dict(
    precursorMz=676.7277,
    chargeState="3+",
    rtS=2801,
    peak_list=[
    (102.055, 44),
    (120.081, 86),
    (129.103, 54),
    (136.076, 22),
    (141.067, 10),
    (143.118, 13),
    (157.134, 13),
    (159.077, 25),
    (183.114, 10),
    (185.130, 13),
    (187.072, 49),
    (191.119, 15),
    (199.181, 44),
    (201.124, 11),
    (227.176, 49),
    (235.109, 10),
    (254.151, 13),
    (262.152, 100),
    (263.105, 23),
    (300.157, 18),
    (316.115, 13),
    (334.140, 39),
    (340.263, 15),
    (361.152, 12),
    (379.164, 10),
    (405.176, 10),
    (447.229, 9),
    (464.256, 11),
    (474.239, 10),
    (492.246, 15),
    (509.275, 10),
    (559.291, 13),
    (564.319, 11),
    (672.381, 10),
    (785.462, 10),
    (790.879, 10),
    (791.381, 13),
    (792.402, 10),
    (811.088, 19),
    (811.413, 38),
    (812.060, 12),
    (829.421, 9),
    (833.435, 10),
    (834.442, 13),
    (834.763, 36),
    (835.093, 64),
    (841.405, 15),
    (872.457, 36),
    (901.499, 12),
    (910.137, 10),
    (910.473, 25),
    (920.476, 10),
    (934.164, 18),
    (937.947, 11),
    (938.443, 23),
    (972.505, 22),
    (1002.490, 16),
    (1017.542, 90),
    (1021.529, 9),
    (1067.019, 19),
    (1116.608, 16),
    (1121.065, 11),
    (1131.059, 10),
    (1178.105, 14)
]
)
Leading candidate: LLLLAEMKVPGDALLEFR
How sure: very likely
Next best: nothing close
Mods: none | Precursor mass error: +6.1 ppm | Intensity explained: 29% | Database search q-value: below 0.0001
Annotated peaks: 564.319: y4; 920.476: y8; 1017.542: y9; 509.275: y9 2+; 1116.608: y10; 901.499: y16 2+; 227.176: b2; 340.263: b3; 199.181: a2; 254.151: int(VPG); 300.157: int(DAL); 102.055: E immonium; 120.081: F immonium

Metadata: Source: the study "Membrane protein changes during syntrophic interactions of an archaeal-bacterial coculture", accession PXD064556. The study's record names Nitratidesulfovibrio vulgaris str. Hildenborough and Methanococcus maripaludis S2. Experimental condition: material: whole cells; medium: CCMA medium, anaerobic, 37 °C; time: stationary phase. Enzymatic digestion was performed using trypsin. How were the spectra acquired? On Orbitrap Exploris 480, using HCD.